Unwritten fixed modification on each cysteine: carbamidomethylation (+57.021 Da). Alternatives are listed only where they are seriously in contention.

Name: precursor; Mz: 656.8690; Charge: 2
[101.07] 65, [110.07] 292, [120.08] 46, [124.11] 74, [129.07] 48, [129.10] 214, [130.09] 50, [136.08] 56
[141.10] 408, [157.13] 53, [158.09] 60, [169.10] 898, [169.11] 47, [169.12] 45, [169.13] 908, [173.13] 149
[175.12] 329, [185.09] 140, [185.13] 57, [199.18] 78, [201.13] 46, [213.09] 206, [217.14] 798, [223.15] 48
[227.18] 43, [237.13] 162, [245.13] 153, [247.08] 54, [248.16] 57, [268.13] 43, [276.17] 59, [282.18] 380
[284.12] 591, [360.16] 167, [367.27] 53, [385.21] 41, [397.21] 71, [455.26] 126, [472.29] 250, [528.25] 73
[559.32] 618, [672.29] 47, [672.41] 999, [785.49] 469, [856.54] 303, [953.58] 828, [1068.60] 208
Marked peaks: 175.12 [y1 +R], 472.29 [y4 +PTV], 559.32 [y5 +S], 672.41 [y6 +I], 785.49 [y7 +I], 953.58 [y9 +PA], 1068.60 [y10 +D], 245.13 [b2 +IM], 360.16 [b3 +D], 528.25 [b5 +PA], 158.09 [y1-NH3], 455.26 [y4-NH3], 217.14 [a2], 141.10 [int(PA-CO)], 157.13 [int(AI-CO)], 169.10 [int(PA)], 173.13 [int(IS-CO)], 185.09 [int(SP)], 185.13 [int(AI)], 199.18 [int(II-CO)], 201.13 [int(IS)], 213.09 [int(DP)], 227.18 [int(II)], 247.08 [int(MD)], 282.18 [int(PAI)], 284.12 [int(DPA)], 385.21 [int(SPTV)], 397.21 [int(DPAI)]
Leading candidate: IMDPAIISPTVR
Conf.: near certain, 99%
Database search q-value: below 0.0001 | Measured neutral mass: 1311.723 Da

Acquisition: This one is from Microbacterium sp. LEw-1055. The sample: strain: Viu22. Peptides were produced with trypsin as the protease. Measurements were performed with Q Exactive HF as the instrument.